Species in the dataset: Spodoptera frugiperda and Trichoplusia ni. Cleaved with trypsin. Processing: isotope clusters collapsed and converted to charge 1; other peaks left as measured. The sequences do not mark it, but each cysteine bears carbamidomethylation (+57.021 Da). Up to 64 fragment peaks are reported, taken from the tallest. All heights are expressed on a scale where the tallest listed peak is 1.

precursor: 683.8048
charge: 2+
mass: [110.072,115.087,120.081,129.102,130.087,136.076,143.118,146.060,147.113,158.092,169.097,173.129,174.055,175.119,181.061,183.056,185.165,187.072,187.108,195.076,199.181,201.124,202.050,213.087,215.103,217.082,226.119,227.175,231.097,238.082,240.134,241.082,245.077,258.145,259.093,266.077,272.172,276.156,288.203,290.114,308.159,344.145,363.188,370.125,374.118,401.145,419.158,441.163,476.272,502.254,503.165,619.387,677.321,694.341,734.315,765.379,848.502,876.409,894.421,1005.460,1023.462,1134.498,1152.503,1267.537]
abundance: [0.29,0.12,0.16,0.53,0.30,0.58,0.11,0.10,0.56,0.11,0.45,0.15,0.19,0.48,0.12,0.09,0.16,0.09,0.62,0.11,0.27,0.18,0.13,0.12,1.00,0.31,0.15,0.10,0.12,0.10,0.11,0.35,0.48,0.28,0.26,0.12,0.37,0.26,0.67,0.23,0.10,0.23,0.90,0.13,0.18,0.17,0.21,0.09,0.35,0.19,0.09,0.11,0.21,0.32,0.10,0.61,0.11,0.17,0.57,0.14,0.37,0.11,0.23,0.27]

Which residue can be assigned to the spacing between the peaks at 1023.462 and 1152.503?
Peak-to-peak difference 129.041; matches glutamate (E), residue mass 129.043.

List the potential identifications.
VDEEEAW(diox)ISEK - 90%

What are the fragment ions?
y1 (147.11), y2 (276.16), y3 (363.19), y4 (476.27), y5 (694.34), y6 (765.38), y7 (894.42), y8 (1023.46), y9 (1152.50), y10 (1267.54), b2 (215.10), b3 (344.15), y1-H2O (129.10), y1-NH3 (130.09), y2-H2O (258.15), y5-NH3 (677.32), y7-H2O (876.41), y8-H2O (1005.46), y9-H2O (1134.50), a2 (187.11), int IS-CO (173.13), int IS (201.12), int SE (217.08), int EE-CO (231.10), int EE-H2O (241.08), int DE (245.08), int EE (259.09), int AW(diox) (290.11), int DEE (374.12), int EAW(diox)-H2O (401.15), int EAW(diox) (419.16), int DEEE (503.17)

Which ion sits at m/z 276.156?
That's y2 at m/z 276.156, in other words the last 2 residues (EK), charge 1+.

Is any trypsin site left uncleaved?
There are none.